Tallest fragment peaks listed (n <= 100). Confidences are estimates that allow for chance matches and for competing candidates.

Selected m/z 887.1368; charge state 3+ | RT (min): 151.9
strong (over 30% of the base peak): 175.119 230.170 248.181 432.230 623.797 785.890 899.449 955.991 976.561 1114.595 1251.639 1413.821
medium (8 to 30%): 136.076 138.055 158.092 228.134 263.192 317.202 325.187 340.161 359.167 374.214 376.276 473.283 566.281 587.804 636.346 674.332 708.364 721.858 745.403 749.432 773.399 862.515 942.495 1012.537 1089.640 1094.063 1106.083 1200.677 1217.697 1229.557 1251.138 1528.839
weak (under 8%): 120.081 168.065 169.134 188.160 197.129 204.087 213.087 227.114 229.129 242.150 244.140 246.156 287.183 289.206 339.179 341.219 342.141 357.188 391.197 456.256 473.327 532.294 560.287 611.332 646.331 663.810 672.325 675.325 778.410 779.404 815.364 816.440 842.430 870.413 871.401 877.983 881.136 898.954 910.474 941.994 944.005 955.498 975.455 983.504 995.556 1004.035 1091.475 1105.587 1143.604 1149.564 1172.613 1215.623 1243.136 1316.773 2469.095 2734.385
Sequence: [+229.1629]-SDQNVDSRDPVQLNLLYVQAR
Confidence in the match: 99%
Monoisotopic mass: 2658.3928 Da
Precursor error: -1.6 ppm
Measured neutral mass: 2658.389 Da
Peptide ends: one end was not made by the enzyme
Interpreted peaks: 136.076 immonium Y, 158.092 y1-NH3, 169.134 int(PV-CO), 175.119 y1, 197.129 int(PV), 213.087 int(DP), 228.134 int(VQ), 229.129 y2-NH3, 230.170 intact tag, 242.150 int(QL), 244.140 int(SR), 246.156 y2, 289.206 a1, 317.202 b1, 325.187 int(PVQ), 341.219 int(VQL), 357.188 y3-NH3, 359.167 int(DSR), 374.214 y3, 391.197 int(YVQ), 432.230 b2, 456.256 y4-NH3, 473.283 y4, 532.294 a3, 560.287 b3, 566.281 b8++, 623.797 b9++, 636.346 y5, 646.331 a4, 663.810 b10-NH3++, 672.325 b10++, 674.332 b4, 721.858 b11++, 745.403 a5, 749.432 y6, 773.399 b5, 785.890 b12++, 842.430 b13++, 862.515 y7, 870.413 b6-H2O, 871.401 b6-NH3, 877.983 y15-NH3++, 881.136 precursor-H2O+++, 899.449 b14++, 944.005 y16++, 955.991 b15++, 975.455 b7, 976.561 y8, 1012.537 b16++, 1089.640 y9, 1094.063 b17++, 1105.587 y19-H2O++, 1106.083 y19-NH3++, 1114.595 y19++, 1143.604 b18++, 1200.677 y10-NH3, 1217.697 y10, 1229.557 b9-NH3, 1243.136 b20++, 1316.773 y11, 1413.821 y12, 1528.839 y13

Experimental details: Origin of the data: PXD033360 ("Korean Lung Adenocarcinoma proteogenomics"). The sample is from Homo sapiens. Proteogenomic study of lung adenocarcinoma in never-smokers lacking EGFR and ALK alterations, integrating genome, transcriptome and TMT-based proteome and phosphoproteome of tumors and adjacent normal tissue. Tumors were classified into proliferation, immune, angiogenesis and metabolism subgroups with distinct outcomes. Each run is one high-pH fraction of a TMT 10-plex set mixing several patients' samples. Sample conditions: material: lung tissue; clinical group: never-smoker lung adenocarcinoma without EGFR or ALK alteration; extract: tryptic peptides, high-pH reversed-phase fraction, global proteome; fraction: 10. Digested with trypsin. The measurements used Q Exactive as the mass spectrometer and HCD for fragmentation.